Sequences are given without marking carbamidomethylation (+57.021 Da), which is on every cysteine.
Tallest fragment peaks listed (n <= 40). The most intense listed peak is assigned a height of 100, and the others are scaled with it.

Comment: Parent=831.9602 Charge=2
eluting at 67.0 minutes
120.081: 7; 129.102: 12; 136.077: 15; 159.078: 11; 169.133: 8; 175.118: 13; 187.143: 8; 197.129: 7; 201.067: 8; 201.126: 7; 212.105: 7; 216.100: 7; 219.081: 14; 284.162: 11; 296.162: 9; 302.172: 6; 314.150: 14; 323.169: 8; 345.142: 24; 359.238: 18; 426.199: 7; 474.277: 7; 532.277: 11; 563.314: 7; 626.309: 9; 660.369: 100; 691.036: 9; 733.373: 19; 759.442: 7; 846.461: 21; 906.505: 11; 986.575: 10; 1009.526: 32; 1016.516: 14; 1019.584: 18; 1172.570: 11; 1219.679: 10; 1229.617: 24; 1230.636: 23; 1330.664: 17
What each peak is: 563.314: y5; 660.369: y6; 759.442: y7; 906.505: y8; 1019.584: y9; 159.078: b2; 345.142: b4; 129.102: y1-H2O; 201.126: y2-NH3; 212.105: b3-H2O; 426.199: b5-H2O; 626.309: b7-H2O; 296.162: int PPT; 120.081: imm(F)
Rank 1: TGADVSIIFVPPTFAK
Confidence in the match: 0.90
Formula: C79H123N17O22 | Monoisotopic mass: 1661.9029 Da | Matched intensity: 41% | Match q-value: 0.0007 | From protein: Succinate--CoA ligase [ADP-forming] subunit alpha (sucD, P9WGC7) | Neutral mass: 1661.906 Da | Residues whose order the peaks leave open: T1-G2, A3-D4, V5-I7, P12-K16
Likely interfering peptide: MSLTGYYLSATDALR (2+), giving 175.118: y1; 219.081: b2; 359.238: y3; 846.461: y8; 1009.526: y9; 1229.617: y11; 1330.664: y12

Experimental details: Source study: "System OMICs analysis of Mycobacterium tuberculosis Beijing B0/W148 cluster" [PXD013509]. In terms of species, the sample is from Mycobacterium tuberculosis. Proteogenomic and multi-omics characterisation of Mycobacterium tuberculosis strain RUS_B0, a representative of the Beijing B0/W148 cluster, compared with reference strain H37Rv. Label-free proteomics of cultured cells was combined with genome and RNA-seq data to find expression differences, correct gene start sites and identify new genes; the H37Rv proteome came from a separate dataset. Recorded for this sample: material: cells; medium: Middlebrook 7H9 with OADC; extract: whole-cell lysate, in-gel trypsin digest. The protein sample was treated with trypsin for digestion. The measurements were made on Q Exactive.